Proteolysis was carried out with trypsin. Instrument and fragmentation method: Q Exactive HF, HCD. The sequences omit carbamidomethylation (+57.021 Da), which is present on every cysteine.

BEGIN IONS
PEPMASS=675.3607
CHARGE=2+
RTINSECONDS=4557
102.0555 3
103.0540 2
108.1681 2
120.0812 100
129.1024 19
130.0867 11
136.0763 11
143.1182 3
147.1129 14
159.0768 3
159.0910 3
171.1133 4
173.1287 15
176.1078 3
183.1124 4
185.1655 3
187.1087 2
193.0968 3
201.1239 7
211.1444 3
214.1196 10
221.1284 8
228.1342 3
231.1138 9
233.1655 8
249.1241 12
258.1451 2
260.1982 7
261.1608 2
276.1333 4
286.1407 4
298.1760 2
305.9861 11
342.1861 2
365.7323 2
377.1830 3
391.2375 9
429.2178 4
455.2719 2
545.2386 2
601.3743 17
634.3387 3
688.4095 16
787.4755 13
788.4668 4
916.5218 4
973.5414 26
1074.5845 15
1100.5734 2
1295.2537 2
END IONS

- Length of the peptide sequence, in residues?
  The peptide is 13 residues long.

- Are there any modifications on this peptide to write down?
  None.

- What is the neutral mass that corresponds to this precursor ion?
  1348.707 Da, found by subtracting 1.00728 from the m/z and multiplying the difference by 2.

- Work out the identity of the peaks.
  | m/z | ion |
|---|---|
| 102.0555 | imm E |
| 120.0812 | imm F |
| 129.1024 | y1-H2O |
| 130.0867 | y1-NH3 |
| 147.1129 | y1 |
| 159.0768 | int TG |
| 187.1087 | int VS |
| 211.1444 | int PL |
| 221.1284 | int FT-CO |
| 231.1138 | int FT-H2O |
| 249.1241 | int FT |
| 260.1982 | y2 |
| 276.1333 | b3 |
| 286.1407 | int GEV |
| 298.1760 | int SPL |
| 342.1861 | int PLM |
| 377.1830 | b4 |
| 391.2375 | y3 |
| 429.2178 | int SPLM |
| 455.2719 | int PLML |
| 545.2386 | b6-H2O |
| 601.3743 | y5 |
| 688.4095 | y6 |
| 787.4755 | y7 |
| 916.5218 | y8 |
| 973.5414 | y9 |
| 1074.5845 | y10 |

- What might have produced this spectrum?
  GAFTGEVSPLMLK
Confidence in the match: very strong
Also possible: -

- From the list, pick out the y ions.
  y1, y2, y3, y5, y6, y7, y8, y9 and y10.

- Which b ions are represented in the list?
  b3 and b4.

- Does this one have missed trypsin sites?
  It has none.